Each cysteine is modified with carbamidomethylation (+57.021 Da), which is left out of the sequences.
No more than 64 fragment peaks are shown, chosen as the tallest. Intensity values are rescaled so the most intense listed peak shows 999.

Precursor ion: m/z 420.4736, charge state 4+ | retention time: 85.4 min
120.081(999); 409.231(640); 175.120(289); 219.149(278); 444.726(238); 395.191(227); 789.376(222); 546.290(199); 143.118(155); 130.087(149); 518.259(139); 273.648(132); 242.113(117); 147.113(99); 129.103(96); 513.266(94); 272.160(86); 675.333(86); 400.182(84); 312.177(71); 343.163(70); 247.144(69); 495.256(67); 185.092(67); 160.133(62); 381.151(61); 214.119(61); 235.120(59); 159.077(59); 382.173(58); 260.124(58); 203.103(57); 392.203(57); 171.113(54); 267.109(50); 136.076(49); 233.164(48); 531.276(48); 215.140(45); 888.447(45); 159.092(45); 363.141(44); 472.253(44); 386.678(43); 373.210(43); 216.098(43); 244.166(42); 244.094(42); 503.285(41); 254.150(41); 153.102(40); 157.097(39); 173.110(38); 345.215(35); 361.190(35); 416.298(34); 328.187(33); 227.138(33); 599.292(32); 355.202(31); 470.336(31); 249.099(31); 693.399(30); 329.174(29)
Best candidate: TTGITGLFVNEHPHR
Confidence in the match: 0.99
Calculated mass: 1677.8587 Da | Error: +3.9 ppm | Backbone bonds with an ion: 12 of 14 | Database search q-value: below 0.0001 | Protein match: Probable NADH dehydrogenase [ubiquinone] 1 alpha subcomplex subunit 5 (ndua-5, Q18359) | Organism: Caenorhabditis elegans
Peaks accounted for:
imm(F)	120.08
y3	409.23
y1	175.12
internal FV-CO	219.15
y7(2+)	444.73
y6(2+)	395.19
y6	789.38
y4	546.29
internal GI-CO	143.12
y8(2+)	518.26
y4(2+)	273.65
b3-H2O	242.11
b6-H2O	513.27
internal TGI	272.16
y5	675.33
y2	312.18
internal VNE	343.16
internal FV	247.14
b2-H2O	185.09
internal NEH	381.15
internal VN	214.12
internal HP	235.12
internal TG	159.08
b3	260.12
b2	203.10
y3-NH3	392.20
internal GI	171.11
internal EH	267.11
b6	531.28
internal IT	215.14
y7	888.45
internal NEH-H2O	363.14
y6-NH3(2+)	386.68
b4	373.21
internal NE-CO	216.10
internal NE	244.09
a6	503.29
internal TGI-H2O	254.15
a4	345.22
internal FVN	361.19
b4-H2O	355.20
internal EH-H2O	249.10

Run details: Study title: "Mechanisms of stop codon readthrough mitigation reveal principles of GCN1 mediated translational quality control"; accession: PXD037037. Species in the dataset: Caenorhabditis elegans and Homo sapiens. Proteolysis was carried out with trypsin. Instrument: Q Exactive HF; fragmentation: HCD.